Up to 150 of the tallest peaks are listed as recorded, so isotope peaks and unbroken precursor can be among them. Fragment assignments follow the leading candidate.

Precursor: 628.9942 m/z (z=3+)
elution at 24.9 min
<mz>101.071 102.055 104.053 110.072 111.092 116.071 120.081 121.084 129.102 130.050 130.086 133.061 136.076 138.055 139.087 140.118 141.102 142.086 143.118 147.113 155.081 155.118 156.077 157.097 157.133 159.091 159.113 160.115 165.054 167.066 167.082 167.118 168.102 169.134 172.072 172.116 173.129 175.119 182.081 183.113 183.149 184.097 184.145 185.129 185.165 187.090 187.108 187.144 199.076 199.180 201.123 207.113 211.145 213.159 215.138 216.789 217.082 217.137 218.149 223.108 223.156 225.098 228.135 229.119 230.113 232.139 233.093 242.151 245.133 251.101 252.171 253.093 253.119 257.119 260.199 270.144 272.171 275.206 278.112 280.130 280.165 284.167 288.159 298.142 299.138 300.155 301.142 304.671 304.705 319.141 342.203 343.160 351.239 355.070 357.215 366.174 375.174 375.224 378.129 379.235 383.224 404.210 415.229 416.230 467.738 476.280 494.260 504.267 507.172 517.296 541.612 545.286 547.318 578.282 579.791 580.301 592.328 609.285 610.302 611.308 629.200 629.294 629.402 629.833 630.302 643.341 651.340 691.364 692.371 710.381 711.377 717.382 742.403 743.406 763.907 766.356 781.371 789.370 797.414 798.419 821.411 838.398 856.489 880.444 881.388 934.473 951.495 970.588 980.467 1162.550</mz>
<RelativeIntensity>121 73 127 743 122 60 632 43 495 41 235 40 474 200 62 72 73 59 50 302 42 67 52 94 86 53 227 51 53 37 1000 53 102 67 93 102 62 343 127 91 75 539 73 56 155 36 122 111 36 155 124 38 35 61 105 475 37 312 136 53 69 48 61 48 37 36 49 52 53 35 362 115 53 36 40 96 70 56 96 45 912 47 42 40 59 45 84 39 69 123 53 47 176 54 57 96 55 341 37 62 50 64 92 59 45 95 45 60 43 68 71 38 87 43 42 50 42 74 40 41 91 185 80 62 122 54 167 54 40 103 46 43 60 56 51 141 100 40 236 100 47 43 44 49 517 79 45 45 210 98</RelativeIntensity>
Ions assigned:
immonium H 110.072
immonium Y 136.076
y1 175.119
a2 217.137
y7 797.414
immonium M 104.053
y6 710.381
y7 isotope 798.419
y4 476.280
y5 547.318
y8 934.473
b2 245.133
y8(2+) 467.738
b7 951.495
b9-NH3(2+) 579.791
b5 610.302
Candidate peptides:
1. MLDHLK[+100.0160]LHSYATSIR	leaning, 70%

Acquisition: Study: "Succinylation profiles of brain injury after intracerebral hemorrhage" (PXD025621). The biological source of the sample is Mus musculus. Sample conditions: strain: C57BL/6; material: brain tissue; treatment: sham (saline injection); time: 3 days after surgery; extract: succinyllysine-enriched peptides. Proteins were cut into peptides with trypsin. Note that the data were acquired on Q Exactive HF with HCD fragmentation.